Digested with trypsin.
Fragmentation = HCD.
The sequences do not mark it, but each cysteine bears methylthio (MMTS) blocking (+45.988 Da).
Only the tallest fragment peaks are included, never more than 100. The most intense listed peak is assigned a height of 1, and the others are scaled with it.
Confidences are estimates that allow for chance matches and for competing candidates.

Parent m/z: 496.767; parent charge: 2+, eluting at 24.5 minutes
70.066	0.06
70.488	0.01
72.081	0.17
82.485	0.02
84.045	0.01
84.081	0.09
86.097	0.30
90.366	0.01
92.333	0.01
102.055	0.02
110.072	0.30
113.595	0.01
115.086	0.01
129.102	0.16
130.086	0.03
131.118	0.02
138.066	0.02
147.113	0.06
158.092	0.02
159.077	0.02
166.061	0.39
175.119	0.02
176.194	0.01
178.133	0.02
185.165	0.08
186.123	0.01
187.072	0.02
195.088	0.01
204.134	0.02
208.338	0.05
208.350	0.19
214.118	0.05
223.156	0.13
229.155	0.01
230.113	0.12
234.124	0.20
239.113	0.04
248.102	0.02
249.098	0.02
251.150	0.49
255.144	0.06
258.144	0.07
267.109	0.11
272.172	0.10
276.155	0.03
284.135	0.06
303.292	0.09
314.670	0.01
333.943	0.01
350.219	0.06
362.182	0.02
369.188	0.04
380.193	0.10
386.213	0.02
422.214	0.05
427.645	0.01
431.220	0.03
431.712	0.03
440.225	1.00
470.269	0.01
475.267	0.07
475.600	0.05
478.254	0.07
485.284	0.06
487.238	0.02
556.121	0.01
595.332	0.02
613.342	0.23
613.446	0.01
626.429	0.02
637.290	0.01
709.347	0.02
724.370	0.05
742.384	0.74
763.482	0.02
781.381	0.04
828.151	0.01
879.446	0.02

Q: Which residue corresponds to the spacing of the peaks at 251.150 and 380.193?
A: Here the gap is 129.043, a match for glutamate (E) with its residue mass of 129.043.

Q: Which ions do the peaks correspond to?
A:
* 175.119 = y1 +R
* 272.172 = y2 +P
* 386.213 = y3 +N
* 485.284 = y4 +V
* 613.342 = y5 +Q
* 742.384 = y6 +E
* 879.446 = y7 +H
* 440.225 = y7^2+
* 251.150 = b2 +IH
* 380.193 = b3 +E
* 158.092 = y1-NH3
* 255.144 = y2-NH3
* 369.188 = y3-NH3
* 724.370 = y6-H2O
* 431.220 = y7-H2O^2+
* 431.712 = y7-NH3^2+
* 362.182 = b3-H2O
* 223.156 = a2
* 186.123 = internal VN-CO
* 214.118 = internal VN
* 239.113 = internal HE-CO
* 249.098 = internal HE-H2O
* 267.109 = internal HE
* 70.066 = imm(P)
* 72.081 = imm(V)
* 84.045 = imm(E-H2O)
* 86.097 = imm(L/I)
* 102.055 = imm(E)
* 110.072 = imm(H)

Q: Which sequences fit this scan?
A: IHEQVNPR
Probability: 0.99

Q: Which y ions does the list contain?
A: y1, y2, y3, y4, y5, y6 and y7.

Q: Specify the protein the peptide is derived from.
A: DNA topoisomerase 2-alpha (Top2a, Q01320), residues 288 to 295.

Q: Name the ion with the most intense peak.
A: The signal at m/z 440.225 corresponds to y7^2+, namely the last 7 residues (HEQVNPR), charge 2+.